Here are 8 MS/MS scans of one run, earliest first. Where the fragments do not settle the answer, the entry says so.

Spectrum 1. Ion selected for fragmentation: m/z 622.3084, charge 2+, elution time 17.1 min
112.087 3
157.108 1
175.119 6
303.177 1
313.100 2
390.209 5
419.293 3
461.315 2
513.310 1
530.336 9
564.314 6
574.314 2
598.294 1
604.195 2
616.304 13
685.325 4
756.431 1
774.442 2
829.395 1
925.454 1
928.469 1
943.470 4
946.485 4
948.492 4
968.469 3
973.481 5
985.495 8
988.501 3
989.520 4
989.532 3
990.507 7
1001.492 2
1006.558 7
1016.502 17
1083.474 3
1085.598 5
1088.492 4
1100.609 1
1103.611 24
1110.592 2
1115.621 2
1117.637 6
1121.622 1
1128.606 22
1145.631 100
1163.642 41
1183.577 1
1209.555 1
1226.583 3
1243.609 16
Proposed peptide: [+304.2071]-RS[+79.9663]PESQR (0.90)
Theoretical neutral mass: 1242.6043 Da
Protein match: Glucocorticoid-induced transcript 1 protein (Glcci1, A0A0G2JU60)
Residues whose order the peaks leave open: P3-E4
Peaks accounted for: y1 175.119; y2 303.177; y3 390.209; y5 616.304; b1 461.315; y1-H2O 157.108; y5-H2O 598.294; y6-H3PO4 685.325; b2-H3PO4 530.336; b4-H3PO4 756.431; p 1243.609; imm R-NH3 112.087

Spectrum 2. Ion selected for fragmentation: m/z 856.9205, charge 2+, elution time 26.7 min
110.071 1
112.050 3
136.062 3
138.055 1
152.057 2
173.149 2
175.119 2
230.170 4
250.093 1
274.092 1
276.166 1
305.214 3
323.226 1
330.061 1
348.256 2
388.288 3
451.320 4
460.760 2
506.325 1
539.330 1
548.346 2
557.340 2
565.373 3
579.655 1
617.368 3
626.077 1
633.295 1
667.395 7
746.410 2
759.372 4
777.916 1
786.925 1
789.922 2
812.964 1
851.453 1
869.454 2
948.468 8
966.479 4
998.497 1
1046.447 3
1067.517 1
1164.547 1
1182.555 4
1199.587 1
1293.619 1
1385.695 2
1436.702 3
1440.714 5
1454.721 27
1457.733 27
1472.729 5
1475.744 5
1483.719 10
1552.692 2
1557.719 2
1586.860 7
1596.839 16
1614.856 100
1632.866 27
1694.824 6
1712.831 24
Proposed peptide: [+304.2071]-SRS[+79.9663]ESDSEK[+304.2071] (0.85)
Theoretical neutral mass: 1711.8275 Da
Protein match: MSL complex subunit 2 (Msl2, A0A8I6AT15)
Residues whose order the peaks leave open: S1-R2, S5-D6, S7-E8
Peaks accounted for: y1 451.320; y3 667.395; y5 869.454; y6 998.497; b2 548.346; b6 1046.447; y7-H3PO4 1067.517; b3-H3PO4 617.368; b4-H3PO4 746.410; b6-H3PO4 948.468; b8-H3PO4 1164.547; p 1712.831; tag ion 305.214

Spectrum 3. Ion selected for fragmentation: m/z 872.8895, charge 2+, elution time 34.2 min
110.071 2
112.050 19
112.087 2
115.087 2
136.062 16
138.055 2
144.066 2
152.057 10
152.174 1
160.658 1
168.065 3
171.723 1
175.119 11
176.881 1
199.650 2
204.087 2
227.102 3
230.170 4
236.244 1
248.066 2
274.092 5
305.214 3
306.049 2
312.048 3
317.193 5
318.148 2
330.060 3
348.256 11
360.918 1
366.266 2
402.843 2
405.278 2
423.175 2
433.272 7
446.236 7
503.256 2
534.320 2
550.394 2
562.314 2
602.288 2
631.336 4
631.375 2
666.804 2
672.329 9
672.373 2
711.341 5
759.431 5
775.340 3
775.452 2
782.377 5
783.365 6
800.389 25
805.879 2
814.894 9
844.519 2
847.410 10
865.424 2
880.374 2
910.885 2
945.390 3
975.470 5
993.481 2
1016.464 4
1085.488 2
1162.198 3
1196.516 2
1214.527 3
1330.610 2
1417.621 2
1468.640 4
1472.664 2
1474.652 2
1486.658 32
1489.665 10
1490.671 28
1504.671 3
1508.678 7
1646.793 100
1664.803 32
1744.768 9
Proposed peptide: [+304.2071]-QES[+79.9663]TDQPEEAAR (0.98)
Theoretical neutral mass: 1743.7637 Da
Residues whose order the peaks leave open: T4-D5, P7-E8
Peaks accounted for: y1 175.119; y3 317.193; y4 446.236; y6 672.329; y7 800.389; y9 1016.464; b1 433.272; b2 562.314; b5 945.390; y7-H2O 782.377; y7-NH3 783.365; y10-H3PO4 1085.488; y11-H3PO4 1214.527; b3-H3PO4 631.336; b5-H3PO4 847.410; b6-H3PO4 975.470; b9-H3PO4 1330.610; a1 405.278; a2 534.320; p 1744.768; imm R-NH3 112.087; tag ion 305.214

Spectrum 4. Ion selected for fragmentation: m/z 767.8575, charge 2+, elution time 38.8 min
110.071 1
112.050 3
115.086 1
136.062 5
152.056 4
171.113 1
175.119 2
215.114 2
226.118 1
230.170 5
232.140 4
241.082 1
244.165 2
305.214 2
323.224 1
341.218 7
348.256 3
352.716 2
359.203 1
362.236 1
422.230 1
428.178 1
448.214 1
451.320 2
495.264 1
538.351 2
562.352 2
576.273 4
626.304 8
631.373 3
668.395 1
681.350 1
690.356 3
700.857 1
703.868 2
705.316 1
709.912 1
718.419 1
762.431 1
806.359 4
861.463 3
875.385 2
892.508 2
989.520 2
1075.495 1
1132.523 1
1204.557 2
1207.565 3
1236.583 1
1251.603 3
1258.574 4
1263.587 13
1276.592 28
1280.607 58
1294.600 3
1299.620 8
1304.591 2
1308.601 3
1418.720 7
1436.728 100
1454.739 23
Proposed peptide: [+304.2071]-GSLS[+79.9663]TEQSERG (0.85)
Theoretical neutral mass: 1533.6997 Da
Protein match: Transcription factor 20 (Tcf20, A0A8I5YBI4)
Residues whose order the peaks leave open: S2-L3, S8-E9, R10-G11
Peaks accounted for: y2 232.140; y4 448.214; y5 576.273; y6 705.316; y7 806.359; b1 362.236; b3 562.352; y2-NH3 215.114; y8-H3PO4 875.385; y10-H3PO4 1075.495; b4-H3PO4 631.373; b6-H3PO4 861.463; b7-H3PO4 989.520; b10-H3PO4 2+ 681.350; tag ion 305.214

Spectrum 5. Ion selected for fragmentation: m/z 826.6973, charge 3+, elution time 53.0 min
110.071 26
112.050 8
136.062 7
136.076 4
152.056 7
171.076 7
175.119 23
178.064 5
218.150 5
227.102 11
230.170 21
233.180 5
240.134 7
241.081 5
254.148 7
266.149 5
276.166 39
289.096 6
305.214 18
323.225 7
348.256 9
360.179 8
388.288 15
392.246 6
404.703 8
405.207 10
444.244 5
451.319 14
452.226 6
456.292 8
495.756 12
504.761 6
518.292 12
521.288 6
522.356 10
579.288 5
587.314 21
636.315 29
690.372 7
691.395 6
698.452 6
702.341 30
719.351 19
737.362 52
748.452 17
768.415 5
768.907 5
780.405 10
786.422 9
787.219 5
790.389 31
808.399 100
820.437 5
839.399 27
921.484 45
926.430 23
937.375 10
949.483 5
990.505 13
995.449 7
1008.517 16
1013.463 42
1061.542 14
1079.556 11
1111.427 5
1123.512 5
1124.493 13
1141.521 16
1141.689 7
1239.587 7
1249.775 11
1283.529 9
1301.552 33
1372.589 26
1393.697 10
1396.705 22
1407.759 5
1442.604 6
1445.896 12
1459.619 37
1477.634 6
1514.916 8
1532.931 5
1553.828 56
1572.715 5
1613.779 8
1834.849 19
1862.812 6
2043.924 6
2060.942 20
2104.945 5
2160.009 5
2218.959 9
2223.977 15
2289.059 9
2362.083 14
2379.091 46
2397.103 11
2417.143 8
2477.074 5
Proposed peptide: [+304.2071]-SEDTALSAC[+57.0215]QSSHDS[+79.9663]LETR (0.99)
Theoretical neutral mass: 2477.0702 Da
Protein match: Similar to sphingosine kinase type 1-interacting protein (Predicted) (Sphkap, A6JWC2)
Residues whose order the peaks leave open: Q10-S12, H13-S15
Peaks accounted for: y1 175.119; y2 276.166; y3 405.207; y4 518.292; y7 937.375; b1 392.246; b2 521.288; b3 636.315; b4 737.362; b5 808.399; b6 921.484; b7 1008.517; b8 1079.556; b9 1239.587; y5-H3PO4 587.314; y6-H3PO4 702.341; y7-H3PO4 839.399; y8-H3PO4 926.430; y9-H3PO4 1013.463; y10-H3PO4 1141.521; y11-H3PO4 1301.552; y12-H3PO4 1372.589; y13-H3PO4 1459.619; y14-H3PO4 1572.715; b4-H2O 719.351; b5-H2O 790.389; b7-H2O 990.505; b8-H2O 1061.542; b15-H3PO4 1862.812; b17-H3PO4 2104.945; a5 780.405; int C[+57.0215]Q 289.096; imm H 110.071; tag ion 305.214

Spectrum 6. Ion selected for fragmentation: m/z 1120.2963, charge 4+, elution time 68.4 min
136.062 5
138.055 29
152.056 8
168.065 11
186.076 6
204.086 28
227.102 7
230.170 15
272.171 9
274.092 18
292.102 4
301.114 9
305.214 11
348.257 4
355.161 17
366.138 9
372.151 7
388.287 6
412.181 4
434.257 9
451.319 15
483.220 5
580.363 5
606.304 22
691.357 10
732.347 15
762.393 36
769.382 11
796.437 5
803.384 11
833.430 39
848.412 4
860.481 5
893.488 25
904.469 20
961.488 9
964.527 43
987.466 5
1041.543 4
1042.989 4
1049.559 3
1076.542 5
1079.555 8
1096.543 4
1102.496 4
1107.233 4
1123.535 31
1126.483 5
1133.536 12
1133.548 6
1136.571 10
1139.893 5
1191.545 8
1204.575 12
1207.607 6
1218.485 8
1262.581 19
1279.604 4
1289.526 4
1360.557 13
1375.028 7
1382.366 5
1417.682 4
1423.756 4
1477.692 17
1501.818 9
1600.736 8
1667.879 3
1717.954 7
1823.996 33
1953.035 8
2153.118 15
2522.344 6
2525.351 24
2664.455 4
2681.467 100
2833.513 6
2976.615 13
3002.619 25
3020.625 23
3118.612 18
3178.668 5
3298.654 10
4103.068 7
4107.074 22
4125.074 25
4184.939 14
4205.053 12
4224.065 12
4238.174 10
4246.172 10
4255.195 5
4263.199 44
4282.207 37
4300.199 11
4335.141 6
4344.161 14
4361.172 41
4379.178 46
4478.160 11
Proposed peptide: [+304.2071]-EGDGS[+79.9663]ATTDAAPATS[+79.9663]PK[+304.2071]AEEPSK[+304.2071]AGDAPSEEK[+304.2071] (0.75); or [+304.2071]-EGDGSAT[+79.9663]TDAAPATS[+79.9663]PK[+304.2071]AEEPSK[+304.2071]AGDAPSEEK[+304.2071] (0.10); or [+304.2071]-EGDGS[+79.9663]ATTDAAPAT[+79.9663]SPK[+304.2071]AEEPSK[+304.2071]AGDAPSEEK[+304.2071] (0.10)
Protein match: Neuromodulin (Gap43, P07936)
Peaks accounted for (top candidate): y1 451.319; y2 580.363; y4 796.437; y5 893.488; y6 964.527; y7 1079.555; y8 1136.571; y9 1207.607; y12 1823.996; y13 1953.035; y14 2+ 1041.543; y15 2153.118; y21 3118.612; b1 434.257; b3 606.304; b9 1218.485; b10 1289.526; b11 1360.557; y17-H2O 2664.455; y21-H3PO4 3020.625; b5-H3PO4 732.347; b6-H3PO4 803.384; b10-H3PO4 1191.545; b11-H3PO4 1262.581; p 4478.160; int DAAP 355.161; int PSK[+304.2071]AGD 860.481; tag ion 305.214

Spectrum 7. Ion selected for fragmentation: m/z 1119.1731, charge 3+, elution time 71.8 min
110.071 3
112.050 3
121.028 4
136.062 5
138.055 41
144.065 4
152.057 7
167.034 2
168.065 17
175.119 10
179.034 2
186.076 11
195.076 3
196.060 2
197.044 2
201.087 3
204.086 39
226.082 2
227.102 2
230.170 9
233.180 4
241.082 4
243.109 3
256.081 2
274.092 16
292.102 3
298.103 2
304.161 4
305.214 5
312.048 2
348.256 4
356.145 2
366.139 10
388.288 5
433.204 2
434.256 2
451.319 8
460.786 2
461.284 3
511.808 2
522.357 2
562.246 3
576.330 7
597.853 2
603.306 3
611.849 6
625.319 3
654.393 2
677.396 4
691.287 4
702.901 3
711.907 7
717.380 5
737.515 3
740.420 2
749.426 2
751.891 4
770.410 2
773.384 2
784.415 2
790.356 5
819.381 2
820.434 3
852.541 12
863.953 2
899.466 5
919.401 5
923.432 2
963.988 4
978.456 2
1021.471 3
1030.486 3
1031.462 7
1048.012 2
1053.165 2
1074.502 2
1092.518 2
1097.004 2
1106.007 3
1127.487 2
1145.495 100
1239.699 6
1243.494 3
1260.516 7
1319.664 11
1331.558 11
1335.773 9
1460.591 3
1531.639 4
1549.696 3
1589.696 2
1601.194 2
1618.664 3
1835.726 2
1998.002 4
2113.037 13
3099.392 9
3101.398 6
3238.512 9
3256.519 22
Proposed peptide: [+304.2071]-K[+304.2071]DS[+79.9663]TEALSGC[+57.0215]SAEADPEEVEEEER (0.90); or [+304.2071]-K[+304.2071]DST[+79.9663]EALSGC[+57.0215]SAEADPEEVEEEER (0.05)
Theoretical neutral mass: 3354.4944 Da
Residues whose order the peaks leave open: S3-E5, A6-L7, G9-C10, P16-E17
Peaks accounted for (top candidate): y1 175.119; y2 304.161; y3 433.204; y4 562.246; y5 691.287; y6 790.356; y7 919.401; y9 1145.495; y10 1260.516; y11 1331.558; y12 1460.591; y13 1531.639; y14 1618.664; y16 1835.726; b1 737.515; b2 852.541; b5 2+ 625.319; b7 2+ 717.380; b15 2+ 1106.007; y9-H2O 1127.487; y10-NH3 1243.494; b3-H3PO4 2+ 461.284; b4-H3PO4 2+ 511.808; b5-H3PO4 2+ 576.330; b6-H3PO4 2+ 611.849; b7-H3PO4 1335.773; b8-H3PO4 2+ 711.907; b8-H2O 2+ 751.891; b9-H3PO4 2+ 740.420; b10-H3PO4 2+ 820.434; b11-H3PO4 2+ 863.953; b12-H3PO4 2+ 899.466; b13-H3PO4 2+ 963.988; b14-H3PO4 1998.002; b15-H3PO4 2113.037; b15-H2O 2+ 1097.004; int EA 201.087; int PE 227.102; int PEE 356.145; tag ion 305.214

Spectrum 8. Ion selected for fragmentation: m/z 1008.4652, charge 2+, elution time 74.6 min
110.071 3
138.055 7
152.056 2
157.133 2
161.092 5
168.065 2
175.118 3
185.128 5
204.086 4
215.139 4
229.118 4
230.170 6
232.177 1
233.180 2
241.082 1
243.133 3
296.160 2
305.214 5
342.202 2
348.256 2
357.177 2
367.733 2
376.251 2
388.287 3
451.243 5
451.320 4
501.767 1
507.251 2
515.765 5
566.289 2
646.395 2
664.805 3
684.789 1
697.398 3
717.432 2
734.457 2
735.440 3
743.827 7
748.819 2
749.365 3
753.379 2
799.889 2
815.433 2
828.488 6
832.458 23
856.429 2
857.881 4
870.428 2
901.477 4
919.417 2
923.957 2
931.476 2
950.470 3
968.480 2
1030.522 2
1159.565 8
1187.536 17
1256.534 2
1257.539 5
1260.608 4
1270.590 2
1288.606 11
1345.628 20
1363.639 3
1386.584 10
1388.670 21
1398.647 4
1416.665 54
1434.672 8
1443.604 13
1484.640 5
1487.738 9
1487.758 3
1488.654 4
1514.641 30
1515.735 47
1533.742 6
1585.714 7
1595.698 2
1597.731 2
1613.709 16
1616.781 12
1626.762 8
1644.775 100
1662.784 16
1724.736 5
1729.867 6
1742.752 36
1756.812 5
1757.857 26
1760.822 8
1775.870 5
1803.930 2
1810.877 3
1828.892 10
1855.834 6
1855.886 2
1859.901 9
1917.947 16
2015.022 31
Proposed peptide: [+304.2071]-ANRADS[+79.9663]EEEGAVELAA (0.99)
Theoretical neutral mass: 2014.9169 Da
Residues whose order the peaks leave open: N2-R3, S6-E8
Peaks accounted for: y2 161.092; b1 376.251; b3 646.395; b4 717.432; b5 832.458; b8 1257.539; b9 1386.584; b10 1443.604; b11 1514.641; b12 1613.709; b13 1742.752; b14 1855.834; b5-NH3 815.433; b6-H3PO4 901.477; b7-H3PO4 1030.522; b8-H3PO4 1159.565; b9-H3PO4 1288.606; b9-H2O 2+ 684.789; b10-H3PO4 1345.628; b11-H3PO4 1416.665; b11-H2O 2+ 748.819; b12-H3PO4 1515.735; b12-H2O 1595.698; b13-H3PO4 1644.775; b13-H2O 1724.736; b14-H3PO4 1757.857; b14-H2O 2+ 919.417; b15-H3PO4 1828.892; a1 348.256; a12 1585.714; int LA-CO 157.133; int LA 185.128; int EL-CO 215.139; int VE 229.118; int EL 243.133; int VEL 342.202; int EGAV 357.177; tag ion 305.214

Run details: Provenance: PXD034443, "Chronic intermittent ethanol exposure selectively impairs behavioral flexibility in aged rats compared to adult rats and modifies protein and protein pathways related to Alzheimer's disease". Sample organism: Rattus norvegicus. Recorded for this sample: material: hippocampus; time: aged (70 weeks old at start); extract: phosphopeptide enrichment; tmt mix: ethanol gavage and water gavage rats; fraction: 11. Digestion: trypsin. MS/MS acquired on Q Exactive HF.